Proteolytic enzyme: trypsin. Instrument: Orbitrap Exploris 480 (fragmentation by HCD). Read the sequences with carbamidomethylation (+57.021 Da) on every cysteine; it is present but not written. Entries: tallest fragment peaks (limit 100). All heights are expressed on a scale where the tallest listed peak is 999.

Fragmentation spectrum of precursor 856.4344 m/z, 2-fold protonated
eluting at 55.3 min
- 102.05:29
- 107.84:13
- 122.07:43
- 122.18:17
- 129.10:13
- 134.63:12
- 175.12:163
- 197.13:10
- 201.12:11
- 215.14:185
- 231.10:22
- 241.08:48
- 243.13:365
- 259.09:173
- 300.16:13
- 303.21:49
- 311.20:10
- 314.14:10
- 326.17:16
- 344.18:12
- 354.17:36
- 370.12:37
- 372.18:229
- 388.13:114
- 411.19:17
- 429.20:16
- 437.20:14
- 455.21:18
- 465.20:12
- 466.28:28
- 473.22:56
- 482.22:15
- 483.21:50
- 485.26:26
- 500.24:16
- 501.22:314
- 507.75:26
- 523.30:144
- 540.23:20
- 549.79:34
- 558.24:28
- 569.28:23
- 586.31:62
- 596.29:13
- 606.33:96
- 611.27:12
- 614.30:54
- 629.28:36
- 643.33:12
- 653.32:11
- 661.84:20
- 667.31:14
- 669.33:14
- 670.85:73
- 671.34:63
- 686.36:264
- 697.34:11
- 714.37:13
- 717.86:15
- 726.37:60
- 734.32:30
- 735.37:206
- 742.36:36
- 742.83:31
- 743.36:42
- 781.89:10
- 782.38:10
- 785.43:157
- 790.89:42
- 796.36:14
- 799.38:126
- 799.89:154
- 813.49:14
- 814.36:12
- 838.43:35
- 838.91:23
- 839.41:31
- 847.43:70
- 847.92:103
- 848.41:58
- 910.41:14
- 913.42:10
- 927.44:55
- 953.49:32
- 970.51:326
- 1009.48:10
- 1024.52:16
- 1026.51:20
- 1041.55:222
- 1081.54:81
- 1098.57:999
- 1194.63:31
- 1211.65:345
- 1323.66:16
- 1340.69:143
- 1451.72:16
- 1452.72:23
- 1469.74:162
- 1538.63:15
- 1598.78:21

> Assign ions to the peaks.
175.12 -> y1 +R; 303.21 -> y2 +K; 466.28 -> y3 +Y; 523.30 -> y4 +G; 686.36 -> y5 +Y; 785.43 -> y6 +V; 970.51 -> y8 +NA; 1041.55 -> y9 +A; 1098.57 -> y10 +G; 549.79 -> y10++; 1211.65 -> y11 +L; 606.33 -> y11++; 1340.69 -> y12 +E; 670.85 -> y12++; 1469.74 -> y13 +E; 735.37 -> y13++; 1598.78 -> y14 +E; 799.89 -> y14++; 243.13 -> b2 +IE; 372.18 -> b3 +E; 501.22 -> b4 +E; 614.30 -> b5 +L; 742.36 -> b7 +GA; 927.44 -> b9 +NA; 1026.51 -> b10 +V; 669.33 -> y5-NH3; 953.49 -> y8-NH3; 1024.52 -> y9-NH3; 1081.54 -> y10-NH3; 1194.63 -> y11-NH3; 1323.66 -> y12-NH3; 661.84 -> y12-H2O++; 1451.72 -> y13-H2O; 1452.72 -> y13-NH3; 726.37 -> y13-H2O++; 790.89 -> y14-H2O++; 354.17 -> b3-H2O; 483.21 -> b4-H2O; 596.29 -> b5-H2O; 653.32 -> b6-H2O; 910.41 -> b9-NH3; 1009.48 -> b10-NH3; 215.14 -> a2; 344.18 -> a3; 473.22 -> a4; 586.31 -> a5; 847.43 -> precursor-H2O++; 847.92 -> precursor-NH3++; 231.10 -> internal EE-CO; 241.08 -> internal EE-H2O; 259.09 -> internal EE; 300.16 -> internal ELG; 314.14 -> internal GANA; 370.12 -> internal EEE-H2O; 388.13 -> internal EEE; 429.20 -> internal EELG; 102.05 -> E immonium

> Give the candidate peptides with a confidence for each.
IEEELGANAVYGYKR
Confidence: secure, 99%

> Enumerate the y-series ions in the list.
y1, y2, y3, y4, y5, y6, y8, y9, y10, y11, y12, y13 and y14.

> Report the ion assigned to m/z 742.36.
The peak at m/z 742.36 is the ion b7, which here means the first 7 residues (IEEELGA), charge 1+.

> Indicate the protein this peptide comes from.
Enolase (eno, A0A139LVL8, Bacteroides intestinalis), residues 410 to 424.

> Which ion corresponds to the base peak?
The ion y10 accounts for m/z 1098.57: the last 10 residues (GANAVYGYKR), charge 1+.